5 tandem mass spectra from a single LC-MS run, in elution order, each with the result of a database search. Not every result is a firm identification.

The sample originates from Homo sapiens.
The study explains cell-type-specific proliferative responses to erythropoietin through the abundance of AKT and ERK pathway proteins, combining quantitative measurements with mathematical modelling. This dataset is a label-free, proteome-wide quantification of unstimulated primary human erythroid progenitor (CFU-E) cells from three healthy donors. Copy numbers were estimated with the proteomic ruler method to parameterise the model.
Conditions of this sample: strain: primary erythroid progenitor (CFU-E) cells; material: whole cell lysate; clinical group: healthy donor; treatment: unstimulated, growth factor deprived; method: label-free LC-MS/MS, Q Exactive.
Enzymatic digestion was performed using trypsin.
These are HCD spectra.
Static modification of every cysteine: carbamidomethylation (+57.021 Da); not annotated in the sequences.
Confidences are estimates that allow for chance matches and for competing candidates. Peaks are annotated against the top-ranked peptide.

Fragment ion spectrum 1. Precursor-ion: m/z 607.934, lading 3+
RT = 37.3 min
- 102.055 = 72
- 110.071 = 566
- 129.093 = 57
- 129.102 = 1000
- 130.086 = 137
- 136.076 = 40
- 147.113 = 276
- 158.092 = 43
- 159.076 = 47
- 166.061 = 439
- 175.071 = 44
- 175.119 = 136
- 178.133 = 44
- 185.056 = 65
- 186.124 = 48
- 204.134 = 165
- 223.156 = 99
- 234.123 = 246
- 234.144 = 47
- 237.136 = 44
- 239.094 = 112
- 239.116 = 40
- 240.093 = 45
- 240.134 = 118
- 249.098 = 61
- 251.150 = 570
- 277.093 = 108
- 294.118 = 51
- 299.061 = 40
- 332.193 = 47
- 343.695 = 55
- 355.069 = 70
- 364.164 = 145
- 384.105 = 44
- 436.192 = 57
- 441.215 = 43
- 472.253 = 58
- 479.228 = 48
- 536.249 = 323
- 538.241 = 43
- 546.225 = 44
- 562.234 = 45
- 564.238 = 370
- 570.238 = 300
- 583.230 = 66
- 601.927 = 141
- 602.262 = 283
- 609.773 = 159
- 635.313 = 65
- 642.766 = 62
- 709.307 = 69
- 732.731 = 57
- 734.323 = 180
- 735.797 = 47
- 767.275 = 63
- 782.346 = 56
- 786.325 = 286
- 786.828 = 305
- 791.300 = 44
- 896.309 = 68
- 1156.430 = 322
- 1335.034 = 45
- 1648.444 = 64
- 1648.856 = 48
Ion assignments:
147.113 → y1
204.134 → y2
364.164 → y3
767.275 → y6
896.309 → y7
1156.430 → y9
642.766 → y10++
735.797 → y12++
786.325 → y13++
570.238 → y14+++
251.150 → b2
129.102 → y1-H2O
130.086 → y1-NH3
186.124 → y2-H2O
223.156 → a2
601.927 → parent-H2O+++
602.262 → parent-NH3+++
102.055 → Imm-E
110.071 → Imm-H
136.076 → Imm-Y
786.828 → y13++ M+1
Suggested sequence: IHTGEKPYECNQ(deam)CGK
Probability: 0.10
Other possibilities: IHTGEKPYECN(deam)QCGK (prob. 0.10); IHTGEKPYECDQCGK (prob. 0.05)

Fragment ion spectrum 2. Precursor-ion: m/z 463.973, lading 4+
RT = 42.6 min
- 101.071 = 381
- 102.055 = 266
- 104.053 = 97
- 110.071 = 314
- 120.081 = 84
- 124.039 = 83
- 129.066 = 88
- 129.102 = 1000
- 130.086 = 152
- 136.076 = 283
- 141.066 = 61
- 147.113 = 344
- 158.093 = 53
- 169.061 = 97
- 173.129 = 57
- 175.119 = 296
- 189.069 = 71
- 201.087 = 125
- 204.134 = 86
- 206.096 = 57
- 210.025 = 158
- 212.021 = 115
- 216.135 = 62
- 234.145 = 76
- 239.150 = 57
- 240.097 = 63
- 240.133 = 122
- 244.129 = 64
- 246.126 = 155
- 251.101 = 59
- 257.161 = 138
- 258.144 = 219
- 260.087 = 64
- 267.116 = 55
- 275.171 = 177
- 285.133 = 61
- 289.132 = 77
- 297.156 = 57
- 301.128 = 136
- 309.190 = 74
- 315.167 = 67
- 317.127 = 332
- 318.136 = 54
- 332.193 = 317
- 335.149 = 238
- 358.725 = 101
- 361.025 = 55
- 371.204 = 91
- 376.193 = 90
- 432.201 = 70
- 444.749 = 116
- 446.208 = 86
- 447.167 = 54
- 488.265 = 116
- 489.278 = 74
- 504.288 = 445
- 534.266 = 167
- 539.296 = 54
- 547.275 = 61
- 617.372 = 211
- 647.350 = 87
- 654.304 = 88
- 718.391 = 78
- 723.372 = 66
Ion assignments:
147.113 → y1
504.288 → y4
617.372 → y5
309.190 → y5++
358.725 → y6++
444.749 → y8++
488.265 → y9++
129.102 → y1-H2O
130.086 → y1-NH3
169.061 → b2-H2O
240.097 → b3-H2O
102.055 → a1
260.087 → internal SGD
297.156 → internal LSN-H2O
315.167 → internal LSN
104.053 → Imm-M
Suggested sequence: EGAEDKM(ox)TSGDVLSNRK
Probability: 0.90
Chemical formula: C73H125N23O31S; Residues the ladder does not order: E1-T8, G10-D11, S14-R16

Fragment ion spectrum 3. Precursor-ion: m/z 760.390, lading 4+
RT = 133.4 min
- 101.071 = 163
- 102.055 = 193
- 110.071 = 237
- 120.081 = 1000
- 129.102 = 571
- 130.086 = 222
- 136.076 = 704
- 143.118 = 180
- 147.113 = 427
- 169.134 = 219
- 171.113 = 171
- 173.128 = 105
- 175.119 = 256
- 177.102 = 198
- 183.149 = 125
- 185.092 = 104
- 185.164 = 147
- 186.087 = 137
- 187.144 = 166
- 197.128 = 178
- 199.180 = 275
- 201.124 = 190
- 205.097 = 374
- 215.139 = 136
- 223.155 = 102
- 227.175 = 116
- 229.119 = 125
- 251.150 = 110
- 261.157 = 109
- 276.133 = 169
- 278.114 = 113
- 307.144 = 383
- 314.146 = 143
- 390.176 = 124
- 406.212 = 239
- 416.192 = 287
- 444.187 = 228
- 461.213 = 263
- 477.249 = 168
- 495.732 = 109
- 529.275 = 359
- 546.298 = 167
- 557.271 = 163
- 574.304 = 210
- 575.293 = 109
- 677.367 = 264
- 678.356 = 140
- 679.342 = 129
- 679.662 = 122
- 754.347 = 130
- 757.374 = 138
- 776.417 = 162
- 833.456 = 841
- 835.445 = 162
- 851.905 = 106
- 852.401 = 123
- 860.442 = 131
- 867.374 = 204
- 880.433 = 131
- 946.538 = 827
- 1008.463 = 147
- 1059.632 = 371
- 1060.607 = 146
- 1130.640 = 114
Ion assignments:
147.113 → y1
307.144 → y2
406.212 → y3
477.249 → y4
677.367 → y6
833.456 → y8
946.538 → y9
1059.632 → y10
880.433 → y25+++
529.275 → b4
129.102 → y1-H2O
130.086 → y1-NH3
276.133 → internal FGA
314.146 → internal GANA
390.176 → internal FGAN
102.055 → Imm-E
120.081 → Imm-F
Suggested sequence: (ac)-LMIEMDGTENKSKFGANAILGVSLAVCK
Probability: 0.90
Chemical formula: C131H220N34O42S3; Residues the ladder does not order: L1-I3, M5-A18, G21-V22, S23-L24

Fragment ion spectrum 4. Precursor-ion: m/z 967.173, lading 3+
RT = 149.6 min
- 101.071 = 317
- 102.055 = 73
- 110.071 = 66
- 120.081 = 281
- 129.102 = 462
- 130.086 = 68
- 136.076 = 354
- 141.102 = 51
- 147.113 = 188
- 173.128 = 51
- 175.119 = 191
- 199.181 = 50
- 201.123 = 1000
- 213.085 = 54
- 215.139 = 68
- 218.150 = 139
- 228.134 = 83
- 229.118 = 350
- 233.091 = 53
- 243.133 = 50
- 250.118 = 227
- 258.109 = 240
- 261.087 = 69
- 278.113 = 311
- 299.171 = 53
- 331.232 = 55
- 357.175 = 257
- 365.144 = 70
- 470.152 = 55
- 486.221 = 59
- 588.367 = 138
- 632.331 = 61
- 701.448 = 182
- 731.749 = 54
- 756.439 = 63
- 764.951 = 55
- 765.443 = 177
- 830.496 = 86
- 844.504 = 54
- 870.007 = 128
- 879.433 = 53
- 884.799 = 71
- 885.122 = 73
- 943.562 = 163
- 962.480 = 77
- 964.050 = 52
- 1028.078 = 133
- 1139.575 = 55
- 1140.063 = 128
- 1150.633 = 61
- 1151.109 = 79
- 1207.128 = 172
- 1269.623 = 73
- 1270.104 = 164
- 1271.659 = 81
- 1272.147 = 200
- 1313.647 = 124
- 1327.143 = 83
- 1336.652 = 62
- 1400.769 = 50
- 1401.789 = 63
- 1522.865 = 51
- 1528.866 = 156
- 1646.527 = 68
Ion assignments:
147.113 → y1
218.150 → y2
331.232 → y3
588.367 → y6
701.448 → y7
830.496 → y8
943.562 → y9
1400.769 → y13
1528.866 → y14
764.951 → y14++
1028.078 → y19++
1207.128 → y22++
1271.659 → y23++
229.118 → b2
357.175 → b3
486.221 → b4
129.102 → y1-H2O
130.086 → y1-NH3
756.439 → y14-NH3++
870.007 → y16-NH3++
201.123 → a2
299.171 → internal AVQ
101.071 → Imm-Q
102.055 → Imm-E
Suggested sequence: DIQENDEEAVQVKEQSILELGSLLAK isolated at M+1
Probability: 0.90
Chemical formula: C124H208N32O47; Residues the ladder does not order: D1-I2, N5-E7, E8-V12, E14-I17, G21-L23

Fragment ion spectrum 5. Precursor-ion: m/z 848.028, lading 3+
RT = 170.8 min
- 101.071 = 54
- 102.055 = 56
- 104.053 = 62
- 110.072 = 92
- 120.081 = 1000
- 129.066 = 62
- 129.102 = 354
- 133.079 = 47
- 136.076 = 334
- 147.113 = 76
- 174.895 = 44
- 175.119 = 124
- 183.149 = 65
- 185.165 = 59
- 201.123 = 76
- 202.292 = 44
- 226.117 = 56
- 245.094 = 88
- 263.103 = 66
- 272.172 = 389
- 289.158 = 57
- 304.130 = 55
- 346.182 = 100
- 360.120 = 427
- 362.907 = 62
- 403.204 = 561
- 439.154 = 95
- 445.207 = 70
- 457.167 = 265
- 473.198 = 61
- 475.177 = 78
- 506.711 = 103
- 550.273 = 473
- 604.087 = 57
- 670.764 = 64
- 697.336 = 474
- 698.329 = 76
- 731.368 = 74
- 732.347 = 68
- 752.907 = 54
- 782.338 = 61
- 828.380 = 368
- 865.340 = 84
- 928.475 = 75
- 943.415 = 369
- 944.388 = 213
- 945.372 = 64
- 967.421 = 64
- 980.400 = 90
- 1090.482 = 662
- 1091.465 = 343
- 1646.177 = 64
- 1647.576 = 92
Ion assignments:
175.119 → y1
289.158 → y3
346.182 → y4
403.204 → y5
550.273 → y6
697.336 → y7
828.380 → y8
943.415 → y9
1090.482 → y10
475.177 → b6
980.400 → b11
457.167 → b6-H2O
102.055 → a1
245.094 → internal PM(ox)
263.103 → internal FD
360.120 → internal PM(ox)D
104.053 → Imm-M
120.081 → Imm-F
Suggested sequence: EGGSGSPSFSSPM(ox)DIFDMFFGGGGR
Probability: 0.90
Chemical formula: C110H156N28O38S2; Residues the ladder does not order: E1-S6, P7-S11, P12-I15